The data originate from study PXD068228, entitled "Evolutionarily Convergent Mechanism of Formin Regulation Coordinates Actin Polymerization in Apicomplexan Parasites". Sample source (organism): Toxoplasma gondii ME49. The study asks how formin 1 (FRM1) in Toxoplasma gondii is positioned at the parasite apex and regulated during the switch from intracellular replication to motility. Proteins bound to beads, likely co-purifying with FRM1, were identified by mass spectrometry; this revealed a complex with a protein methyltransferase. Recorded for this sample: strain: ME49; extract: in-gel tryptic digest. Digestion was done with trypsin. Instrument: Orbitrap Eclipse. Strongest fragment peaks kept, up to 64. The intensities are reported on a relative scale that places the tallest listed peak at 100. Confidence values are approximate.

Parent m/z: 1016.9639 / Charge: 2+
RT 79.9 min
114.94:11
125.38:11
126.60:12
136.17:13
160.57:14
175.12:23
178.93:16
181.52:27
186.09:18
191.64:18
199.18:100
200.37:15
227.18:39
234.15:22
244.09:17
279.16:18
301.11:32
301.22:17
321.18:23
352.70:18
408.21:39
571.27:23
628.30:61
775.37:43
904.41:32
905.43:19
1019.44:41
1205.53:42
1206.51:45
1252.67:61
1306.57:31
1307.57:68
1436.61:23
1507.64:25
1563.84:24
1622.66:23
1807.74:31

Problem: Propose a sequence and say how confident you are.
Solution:
1. LIGQDAETWDEFGYSSSK (almost certain, 99%)

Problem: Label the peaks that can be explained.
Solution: {"a2": 199.18, "y6": 628.30, "y7": 775.37, "y10": 1205.53, "y9": 1019.44, "y4": 408.21, "b2": 227.18, "GQD internal": 301.11, "y8": 904.41, "y11": 1306.57, "y5": 571.27, "y3": 321.18, "y2": 234.15, "GQ internal": 186.09, "QD internal": 244.09}

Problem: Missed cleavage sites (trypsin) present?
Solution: No.